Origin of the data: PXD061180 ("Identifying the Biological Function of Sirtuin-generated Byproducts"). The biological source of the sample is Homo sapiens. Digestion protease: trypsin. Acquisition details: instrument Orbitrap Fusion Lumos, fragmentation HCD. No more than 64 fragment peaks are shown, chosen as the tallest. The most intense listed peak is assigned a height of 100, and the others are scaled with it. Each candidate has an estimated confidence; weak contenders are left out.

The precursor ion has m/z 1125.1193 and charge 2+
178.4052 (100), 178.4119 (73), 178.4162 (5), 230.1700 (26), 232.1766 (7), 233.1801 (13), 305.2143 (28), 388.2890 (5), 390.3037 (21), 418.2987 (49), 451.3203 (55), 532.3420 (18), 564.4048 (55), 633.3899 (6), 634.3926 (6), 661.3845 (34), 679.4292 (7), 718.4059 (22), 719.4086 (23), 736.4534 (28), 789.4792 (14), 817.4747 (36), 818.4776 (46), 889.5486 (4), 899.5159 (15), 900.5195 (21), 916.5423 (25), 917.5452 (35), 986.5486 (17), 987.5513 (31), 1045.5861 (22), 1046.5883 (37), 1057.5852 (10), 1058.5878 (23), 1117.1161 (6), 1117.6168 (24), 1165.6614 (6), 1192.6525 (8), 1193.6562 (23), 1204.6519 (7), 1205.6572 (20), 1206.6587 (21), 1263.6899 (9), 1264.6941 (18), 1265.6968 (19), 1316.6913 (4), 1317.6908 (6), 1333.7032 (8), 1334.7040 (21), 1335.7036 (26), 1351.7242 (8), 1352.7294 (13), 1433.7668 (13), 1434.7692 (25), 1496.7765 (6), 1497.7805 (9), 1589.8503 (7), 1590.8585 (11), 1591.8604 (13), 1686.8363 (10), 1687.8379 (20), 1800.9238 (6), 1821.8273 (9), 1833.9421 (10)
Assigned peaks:
305.21,cleaved tag
390.30,a1
418.30,b1
451.32,y1
532.34,b2
564.40,y2
633.39,a3
661.38,b3
679.43,y3
718.41,b4
736.45,y4
789.48,a5
817.47,b5
899.52,y5
916.54,b6
986.55,y6
1045.59,b7
1057.59,y7
1192.65,b8
1204.65,y8
1263.69,b9
1333.70,y9
Candidate: [+304.2071]-LNEGVVEFASYGDLK[+304.2071] - very strong, 99%
PTMs: a TMTpro tag on the N-terminus and a TMTpro tag on K15
Theoretical neutral mass: 2248.2236 Da
Precursor error: +0.2 ppm
Share of listed intensity explained: 38%
Bonds covered: 14 of 14
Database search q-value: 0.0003